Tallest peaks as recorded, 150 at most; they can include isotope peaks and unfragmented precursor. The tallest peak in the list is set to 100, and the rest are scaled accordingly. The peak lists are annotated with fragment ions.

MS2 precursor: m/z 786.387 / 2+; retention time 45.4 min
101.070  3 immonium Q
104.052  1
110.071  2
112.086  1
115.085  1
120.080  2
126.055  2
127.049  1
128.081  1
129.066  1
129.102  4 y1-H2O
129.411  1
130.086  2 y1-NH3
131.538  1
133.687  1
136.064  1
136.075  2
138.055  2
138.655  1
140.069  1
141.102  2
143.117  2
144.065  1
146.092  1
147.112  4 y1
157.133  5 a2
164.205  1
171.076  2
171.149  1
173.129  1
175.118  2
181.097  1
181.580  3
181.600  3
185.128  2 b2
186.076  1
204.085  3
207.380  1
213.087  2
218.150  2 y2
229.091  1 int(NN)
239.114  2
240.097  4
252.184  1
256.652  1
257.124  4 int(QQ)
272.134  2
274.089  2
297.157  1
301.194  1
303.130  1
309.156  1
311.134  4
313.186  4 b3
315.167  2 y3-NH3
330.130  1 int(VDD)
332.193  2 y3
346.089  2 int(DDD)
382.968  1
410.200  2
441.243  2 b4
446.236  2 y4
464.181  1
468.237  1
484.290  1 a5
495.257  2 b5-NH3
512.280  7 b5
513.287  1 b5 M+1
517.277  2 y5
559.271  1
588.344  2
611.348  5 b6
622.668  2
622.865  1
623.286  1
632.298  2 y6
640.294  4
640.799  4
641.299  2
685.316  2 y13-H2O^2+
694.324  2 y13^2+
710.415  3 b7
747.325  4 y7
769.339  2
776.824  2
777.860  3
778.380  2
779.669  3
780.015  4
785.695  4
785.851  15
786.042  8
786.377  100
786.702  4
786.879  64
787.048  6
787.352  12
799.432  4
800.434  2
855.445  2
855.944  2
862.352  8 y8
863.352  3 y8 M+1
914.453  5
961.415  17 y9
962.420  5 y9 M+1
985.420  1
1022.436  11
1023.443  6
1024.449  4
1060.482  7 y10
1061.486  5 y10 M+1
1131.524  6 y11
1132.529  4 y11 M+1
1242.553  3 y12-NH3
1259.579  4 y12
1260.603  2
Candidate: ALQQAVVDDDANNAK
Estimated probability: 99%
Other contenders: -
Modified residues: none | Theoretical neutral mass: 1570.7587 Da | Intensity explained: 27% | Bond coverage: 13 of 14 | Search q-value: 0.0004 | Taxon: Homo sapiens | Neutral mass: 1570.759 Da | Termini: one end was not made by the enzyme

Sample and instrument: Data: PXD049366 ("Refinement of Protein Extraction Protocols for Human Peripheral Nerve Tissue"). The analysed material came from Homo sapiens. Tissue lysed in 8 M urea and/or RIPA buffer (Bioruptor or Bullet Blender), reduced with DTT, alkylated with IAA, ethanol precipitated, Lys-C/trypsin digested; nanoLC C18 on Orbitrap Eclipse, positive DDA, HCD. Sample conditions: material: sural nerve tissue, fresh frozen; extract: RIPA buffer then 8 M urea, Bullet Blender; dose: 10000 µg tissue. The enzyme used for digestion was trypsin. Mass spectrometer Orbitrap Eclipse, fragmentation HCD.